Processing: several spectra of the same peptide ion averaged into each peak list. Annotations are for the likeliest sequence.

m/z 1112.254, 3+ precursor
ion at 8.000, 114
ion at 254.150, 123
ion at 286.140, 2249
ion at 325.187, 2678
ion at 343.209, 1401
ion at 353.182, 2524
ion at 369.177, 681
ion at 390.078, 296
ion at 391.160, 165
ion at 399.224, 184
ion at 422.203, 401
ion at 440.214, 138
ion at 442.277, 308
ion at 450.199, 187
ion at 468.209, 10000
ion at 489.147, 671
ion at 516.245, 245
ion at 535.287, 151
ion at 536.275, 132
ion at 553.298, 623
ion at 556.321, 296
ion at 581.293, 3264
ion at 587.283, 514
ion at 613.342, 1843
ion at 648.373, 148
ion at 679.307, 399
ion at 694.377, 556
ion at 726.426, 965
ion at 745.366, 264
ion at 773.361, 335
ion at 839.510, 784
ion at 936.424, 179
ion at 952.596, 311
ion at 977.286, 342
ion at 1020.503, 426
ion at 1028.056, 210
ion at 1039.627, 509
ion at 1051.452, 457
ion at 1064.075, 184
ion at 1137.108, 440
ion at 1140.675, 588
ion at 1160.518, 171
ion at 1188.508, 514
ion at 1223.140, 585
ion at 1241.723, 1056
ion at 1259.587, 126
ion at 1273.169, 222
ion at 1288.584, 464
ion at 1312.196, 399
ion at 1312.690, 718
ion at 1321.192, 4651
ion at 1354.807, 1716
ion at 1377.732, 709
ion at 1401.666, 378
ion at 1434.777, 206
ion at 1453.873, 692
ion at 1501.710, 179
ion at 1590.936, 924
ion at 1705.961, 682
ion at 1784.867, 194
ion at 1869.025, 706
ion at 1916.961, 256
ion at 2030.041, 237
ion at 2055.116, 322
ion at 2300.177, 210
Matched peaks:
m/z 254.15: int. PVG
m/z 286.14: int. GID
m/z 325.19: a4
m/z 343.21: y3
m/z 353.18: b4
m/z 369.18: int. PVGD
m/z 391.16: int. GDFA
m/z 399.22: int. GIDL
m/z 440.21: a5
m/z 442.28: y4
m/z 450.20: b5-H2O
m/z 468.21: b5
m/z 516.25: int. PVGDF
m/z 553.30: a6
m/z 556.32: y5
m/z 581.29: b6
m/z 587.28: int. PVGDFA
m/z 613.34: y6
m/z 694.38: b7
m/z 726.43: y7
m/z 839.51: y8
m/z 952.60: y9
m/z 1028.06: y18++
m/z 1039.63: y10
m/z 1137.11: y20++
m/z 1140.68: y11
m/z 1223.14: y22++
m/z 1241.72: y12
m/z 1312.20: y24-H2O++
m/z 1312.69: y24-NH3++
m/z 1321.19: y24++
m/z 1354.81: y13
m/z 1377.73: y25++
m/z 1453.87: y14
m/z 1590.94: y15
m/z 1705.96: y16
m/z 1869.03: y17
m/z 2055.12: y18
Possible peptides:
  Q[Gln->pyro-Glu]AGIDLLPVGDFAWYDHVLTTSLLLGNVPAR (0.99)
Theoretical neutral mass: 3333.7398 Da | Intensity explained: 85% | Protein: 5-methyltetrahydropteroyltriglutamate--homocysteine methyltransferase (metE, P25665) | Protein positions: 53-83 | Species: Escherichia coli

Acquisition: The sample under study is from Escherichia coli. The experiment used HCD for fragmentation.